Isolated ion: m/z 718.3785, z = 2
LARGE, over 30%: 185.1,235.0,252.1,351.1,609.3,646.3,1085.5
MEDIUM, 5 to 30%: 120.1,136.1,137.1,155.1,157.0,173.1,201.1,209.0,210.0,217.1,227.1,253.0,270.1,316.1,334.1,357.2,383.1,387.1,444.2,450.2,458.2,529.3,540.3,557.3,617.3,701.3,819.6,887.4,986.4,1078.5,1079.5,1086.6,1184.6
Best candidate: NHVVVFMPEIDK[Label:13C(6)15N(2)], 0.99
Calculated mass: 1434.7421 Da | Precursor error: +0.3 ppm | Intensity explained: 51% | Bond coverage: 8 of 11 | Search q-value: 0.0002 | Species: Saccharomyces cerevisiae | Residues the ladder does not order: N1-H2, F6-M7, P8-E9
Peak annotations: 155.1: y1, 270.1: y2, 383.1: y3, 609.3: y5, 887.4: y7, 444.2: y7 2+, 986.4: y8, 1085.5: y9, 1184.6: y10, 252.1: b2, 351.1: b3, 450.2: b4, 235.0: b2-NH3, 334.1: b3-NH3, 120.1: imm(F), 1086.6: y9 13C

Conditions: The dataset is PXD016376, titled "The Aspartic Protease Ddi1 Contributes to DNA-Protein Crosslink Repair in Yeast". Taxon: Saccharomyces cerevisiae. The study asks whether the conserved aspartic protease Ddi1 helps repair DNA-protein crosslinks in budding yeast. Chromatin from yeast lacking WSS1 and DDI1, complemented with either wild-type DDI1 or the protease-dead ddi1-D220A and treated with hydroxyurea, was compared by SILAC proteomics. Conditions of this sample: material: chromatin fraction. Proteolytic enzyme: trypsin. The instrument in this experiment was Orbitrap Fusion; ions were fragmented by HCD. The fragment scans are low resolution (about ±0.5 m/z).